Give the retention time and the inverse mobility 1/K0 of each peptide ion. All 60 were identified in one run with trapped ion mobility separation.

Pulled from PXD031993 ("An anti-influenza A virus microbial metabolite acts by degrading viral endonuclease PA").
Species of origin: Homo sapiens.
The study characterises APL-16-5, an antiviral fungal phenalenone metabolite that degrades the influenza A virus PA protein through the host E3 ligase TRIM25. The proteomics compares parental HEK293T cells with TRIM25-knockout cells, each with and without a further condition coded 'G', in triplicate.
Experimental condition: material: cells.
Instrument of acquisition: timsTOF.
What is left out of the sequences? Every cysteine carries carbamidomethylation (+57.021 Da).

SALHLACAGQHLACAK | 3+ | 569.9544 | 20.9 min | 0.897
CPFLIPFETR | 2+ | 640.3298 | 71.3 min | 0.957
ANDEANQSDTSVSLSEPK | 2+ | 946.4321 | 21.4 min | 1.124
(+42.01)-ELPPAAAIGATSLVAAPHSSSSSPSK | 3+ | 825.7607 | 37.4 min | 1.024
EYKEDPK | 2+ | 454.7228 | 5.7 min | 0.831
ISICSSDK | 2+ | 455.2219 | 12.8 min | 0.796
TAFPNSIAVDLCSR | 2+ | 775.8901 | 56.7 min | 1.045
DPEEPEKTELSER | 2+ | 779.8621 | 13.6 min | 1.027
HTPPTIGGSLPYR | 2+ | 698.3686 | 30.2 min | 0.981
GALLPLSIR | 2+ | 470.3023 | 58.9 min | 0.832
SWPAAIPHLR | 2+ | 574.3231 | 45.6 min | 0.943
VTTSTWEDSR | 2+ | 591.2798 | 16.5 min | 0.902
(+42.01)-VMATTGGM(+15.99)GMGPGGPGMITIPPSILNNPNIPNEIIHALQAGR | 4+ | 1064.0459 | 86.4 min | 1.049
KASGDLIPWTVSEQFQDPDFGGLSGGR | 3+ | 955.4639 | 76.1 min | 1.017
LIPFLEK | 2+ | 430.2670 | 57.9 min | 0.807
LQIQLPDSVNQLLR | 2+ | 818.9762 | 78.2 min | 1.075
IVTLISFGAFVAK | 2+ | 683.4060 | 82.3 min | 0.998
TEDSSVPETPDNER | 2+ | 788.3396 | 12.4 min | 1.000
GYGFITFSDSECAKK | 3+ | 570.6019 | 44.1 min | 0.840
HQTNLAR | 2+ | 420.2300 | 4.3 min | 0.797
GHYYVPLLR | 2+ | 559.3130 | 41.4 min | 0.942
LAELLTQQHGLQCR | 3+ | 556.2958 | 33.9 min | 0.869
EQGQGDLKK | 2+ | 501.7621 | 3.5 min | 0.822
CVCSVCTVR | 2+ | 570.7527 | 13.5 min | 0.897
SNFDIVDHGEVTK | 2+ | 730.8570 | 29.0 min | 1.026
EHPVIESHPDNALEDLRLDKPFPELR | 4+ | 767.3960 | 56.7 min | 0.982
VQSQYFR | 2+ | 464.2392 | 16.9 min | 0.829
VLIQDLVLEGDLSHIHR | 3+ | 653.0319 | 64.5 min | 0.900
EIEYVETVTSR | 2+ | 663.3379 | 34.5 min | 0.960
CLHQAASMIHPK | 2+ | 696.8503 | 11.5 min | 1.037
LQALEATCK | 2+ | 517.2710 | 17.6 min | 0.853
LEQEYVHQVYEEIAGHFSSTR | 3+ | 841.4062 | 70.5 min | 1.054
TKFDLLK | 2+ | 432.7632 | 29.3 min | 0.820
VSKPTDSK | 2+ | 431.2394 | 0.4 min | 0.787
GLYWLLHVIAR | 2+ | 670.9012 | 79.2 min | 1.006
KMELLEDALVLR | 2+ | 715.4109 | 64.5 min | 1.029
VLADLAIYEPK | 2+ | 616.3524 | 55.4 min | 0.977
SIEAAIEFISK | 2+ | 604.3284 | 65.1 min | 0.907
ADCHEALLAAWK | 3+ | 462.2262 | 42.5 min | 0.770
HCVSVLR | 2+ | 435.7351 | 10.0 min | 0.817
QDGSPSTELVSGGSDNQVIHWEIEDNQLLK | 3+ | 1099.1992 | 68.6 min | 1.095
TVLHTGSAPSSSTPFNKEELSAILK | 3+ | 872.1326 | 53.6 min | 1.024
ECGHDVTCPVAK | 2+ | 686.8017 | 8.5 min | 0.967
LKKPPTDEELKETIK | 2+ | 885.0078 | 16.3 min | 1.112
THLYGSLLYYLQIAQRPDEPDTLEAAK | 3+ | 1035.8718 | 76.0 min | 1.073
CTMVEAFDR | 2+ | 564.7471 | 33.6 min | 0.895
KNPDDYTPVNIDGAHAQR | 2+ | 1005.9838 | 21.8 min | 1.173
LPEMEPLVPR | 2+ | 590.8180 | 51.4 min | 0.915
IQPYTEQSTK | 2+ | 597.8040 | 11.2 min | 0.881
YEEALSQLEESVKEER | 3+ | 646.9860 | 47.6 min | 0.927
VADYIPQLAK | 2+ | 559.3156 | 43.8 min | 0.892
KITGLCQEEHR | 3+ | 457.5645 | 7.9 min | 0.777
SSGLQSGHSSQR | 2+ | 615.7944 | 3.5 min | 0.966
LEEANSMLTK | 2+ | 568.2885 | 22.7 min | 0.913
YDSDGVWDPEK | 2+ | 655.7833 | 32.6 min | 0.939
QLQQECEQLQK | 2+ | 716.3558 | 13.1 min | 0.995
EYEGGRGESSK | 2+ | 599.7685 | 2.2 min | 0.877
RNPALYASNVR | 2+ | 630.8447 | 14.4 min | 0.930
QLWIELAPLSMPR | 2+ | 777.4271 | 82.8 min | 1.020
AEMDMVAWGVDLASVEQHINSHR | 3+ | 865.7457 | 78.3 min | 1.046